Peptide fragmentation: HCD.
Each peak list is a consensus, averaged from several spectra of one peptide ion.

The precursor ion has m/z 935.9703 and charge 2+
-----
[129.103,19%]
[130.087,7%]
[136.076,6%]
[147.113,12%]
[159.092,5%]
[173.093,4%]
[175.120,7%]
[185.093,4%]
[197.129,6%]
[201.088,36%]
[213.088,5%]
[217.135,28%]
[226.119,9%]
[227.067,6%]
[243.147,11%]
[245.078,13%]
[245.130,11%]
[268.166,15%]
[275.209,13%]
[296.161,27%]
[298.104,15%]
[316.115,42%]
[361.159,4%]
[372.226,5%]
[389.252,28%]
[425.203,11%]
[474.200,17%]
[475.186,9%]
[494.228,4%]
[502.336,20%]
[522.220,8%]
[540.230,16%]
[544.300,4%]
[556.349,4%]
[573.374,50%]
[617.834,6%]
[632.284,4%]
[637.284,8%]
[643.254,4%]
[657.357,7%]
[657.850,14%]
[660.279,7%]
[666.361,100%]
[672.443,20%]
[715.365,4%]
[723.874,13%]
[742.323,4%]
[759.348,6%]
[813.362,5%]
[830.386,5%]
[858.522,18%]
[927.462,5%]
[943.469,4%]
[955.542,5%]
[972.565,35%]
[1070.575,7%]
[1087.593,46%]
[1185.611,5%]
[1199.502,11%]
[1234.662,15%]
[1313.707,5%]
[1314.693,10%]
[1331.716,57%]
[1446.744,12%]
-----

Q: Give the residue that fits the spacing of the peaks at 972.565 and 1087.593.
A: Delta = 115.028; match: asparagine (N) with deamidation (residue mass 115.027).

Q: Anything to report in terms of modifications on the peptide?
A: Yes. On the peptide: cyclisation to pyroglutamate on Q1 and deamidation on N8.

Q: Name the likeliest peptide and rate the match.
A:
  Q[Gln->pyro-Glu]LAEDPFN[Deamidated]NWVALNKK (prob. 98%)

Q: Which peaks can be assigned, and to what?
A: 147.113: y1; 275.209: y2; 389.252: y3; 502.336: y4; 573.374: y5; 672.443: y6; 858.522: y7; 972.565: y8; 1087.593: y9; 544.300: y9^2+; 1234.662: y10; 617.834: y10^2+; 1331.716: y11; 666.361: y11^2+; 1446.744: y12; 723.874: y12^2+; 296.161: b3; 425.203: b4; 540.230: b5; 637.284: b6; 1199.502: b10; 129.103: y1-18; 130.087: y1-17; 372.226: y3-17; 556.349: y5-17; 955.542: y8-17; 1070.575: y9-17; 1314.693: y11-17; 657.850: y11-17^2+; 715.365: y12-17^2+; 522.220: b5-18; 197.129: a2; 268.166: a3; 927.462: p-17^2+; 173.093: internal AE-28; 185.093: internal DP-28; 201.088: internal AE; 213.088: internal DP; 217.135: internal PF-28; 227.067: internal ED-18; 243.147: internal NK; 245.078: internal ED; 245.130: internal PF; 298.104: internal AED-18; 316.115: internal AED; 474.200: internal PFN[Deamidated]N; 475.186: internal DPFN[Deamidated]; 660.279: internal PFN[Deamidated]NW; 759.348: internal PFN[Deamidated]NWV; 159.092: imm(W)